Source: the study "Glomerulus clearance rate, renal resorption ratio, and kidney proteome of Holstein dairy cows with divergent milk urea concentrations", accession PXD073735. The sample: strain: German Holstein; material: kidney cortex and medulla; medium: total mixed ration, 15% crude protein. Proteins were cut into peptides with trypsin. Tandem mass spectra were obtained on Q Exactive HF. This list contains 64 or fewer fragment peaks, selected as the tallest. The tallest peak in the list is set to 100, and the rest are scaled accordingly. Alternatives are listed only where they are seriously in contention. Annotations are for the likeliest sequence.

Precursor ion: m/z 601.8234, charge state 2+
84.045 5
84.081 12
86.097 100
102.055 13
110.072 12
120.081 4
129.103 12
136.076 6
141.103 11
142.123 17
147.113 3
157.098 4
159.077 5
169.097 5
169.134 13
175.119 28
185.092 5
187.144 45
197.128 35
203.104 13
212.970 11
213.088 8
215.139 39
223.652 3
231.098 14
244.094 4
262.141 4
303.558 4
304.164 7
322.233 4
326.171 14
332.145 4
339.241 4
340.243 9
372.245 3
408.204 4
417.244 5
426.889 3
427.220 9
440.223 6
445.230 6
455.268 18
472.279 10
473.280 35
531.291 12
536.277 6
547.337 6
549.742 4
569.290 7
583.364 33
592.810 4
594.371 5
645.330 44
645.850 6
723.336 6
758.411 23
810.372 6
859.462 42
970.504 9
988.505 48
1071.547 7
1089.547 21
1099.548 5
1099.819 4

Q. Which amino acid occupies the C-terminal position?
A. The residue is arginine (R).

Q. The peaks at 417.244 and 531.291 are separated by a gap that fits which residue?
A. Peak-to-peak difference 114.047; matches asparagine (N), residue mass 114.043.

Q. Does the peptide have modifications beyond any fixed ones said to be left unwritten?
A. No modifications to list.

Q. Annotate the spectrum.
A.
- immonium L/I, 86.097
- y8, 988.505
- a2, 187.144
- y5, 645.330
- y7, 859.462
- b2, 215.139
- b2-H2O, 197.128
- y1, 175.119
- y6, 758.411
- y9, 1089.547
- int TE, 231.098
- b3-H2O, 326.171
- immonium E, 102.055
- int TE-CO, 203.104
- y4, 531.291
- y8-H2O, 970.504
- b4-H2O, 427.220
- int TE-H2O, 213.088
- y9-H2O, 1071.547
- y2, 304.164
- b4, 445.230
- y9-H2O²⁺, 536.277
- immonium E-H2O, 84.045
- y3, 417.244
- int TET, 332.145
- p-H2O²⁺, 592.810

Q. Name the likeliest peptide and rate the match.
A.
* ITETLNNIER, probability 0.99

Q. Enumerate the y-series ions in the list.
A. y1, y2, y3, y4, y5, y6, y7, y8 and y9.